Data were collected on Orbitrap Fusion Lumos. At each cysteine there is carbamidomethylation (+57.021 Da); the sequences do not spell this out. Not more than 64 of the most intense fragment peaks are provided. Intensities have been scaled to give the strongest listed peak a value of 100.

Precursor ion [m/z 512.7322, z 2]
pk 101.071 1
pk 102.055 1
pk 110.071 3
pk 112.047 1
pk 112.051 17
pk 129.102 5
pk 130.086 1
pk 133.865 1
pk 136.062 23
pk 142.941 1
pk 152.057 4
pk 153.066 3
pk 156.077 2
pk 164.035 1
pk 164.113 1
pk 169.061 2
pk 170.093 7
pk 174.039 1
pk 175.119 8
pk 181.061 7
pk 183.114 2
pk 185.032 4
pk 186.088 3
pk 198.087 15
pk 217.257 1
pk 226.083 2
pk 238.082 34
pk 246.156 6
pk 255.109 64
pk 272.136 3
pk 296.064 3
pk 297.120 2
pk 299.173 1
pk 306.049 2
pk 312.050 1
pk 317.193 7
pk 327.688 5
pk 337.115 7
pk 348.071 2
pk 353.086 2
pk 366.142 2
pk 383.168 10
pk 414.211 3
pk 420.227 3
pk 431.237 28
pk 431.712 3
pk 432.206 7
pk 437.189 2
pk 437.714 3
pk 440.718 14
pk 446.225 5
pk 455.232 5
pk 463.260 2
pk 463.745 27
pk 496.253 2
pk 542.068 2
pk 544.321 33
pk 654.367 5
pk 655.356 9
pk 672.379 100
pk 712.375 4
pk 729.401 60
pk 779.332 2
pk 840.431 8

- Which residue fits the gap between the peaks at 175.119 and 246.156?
  The interval measures 71.037 and matches alanine (A), residue mass 71.037.

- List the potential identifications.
  S(+79.97)QGQINAAR (confident, 99%)

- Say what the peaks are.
  y1 = 175.119; y2 = 246.156; y3 = 317.193; y4 = 431.237; y5 = 544.321; y6 = 672.379; y7 = 729.401; b2 = 296.064; b3 = 353.086; y4-NH3 = 414.211; y6-NH3 = 655.356; y7-NH3 = 712.375; y8-NH3 = 840.431; b2-H3PO4 = 198.087; b3-H3PO4 = 255.109; b4-H3PO4 = 383.168; b5-H3PO4 = 496.253; p-H3PO4²⁺ = 463.745; int. QG = 186.088; int. GQI = 299.173; imm Q = 101.071

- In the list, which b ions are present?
  b2 and b3.

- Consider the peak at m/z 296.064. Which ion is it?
  m/z 296.064 represents b2, namely the first 2 residues (SQ), charge 1+.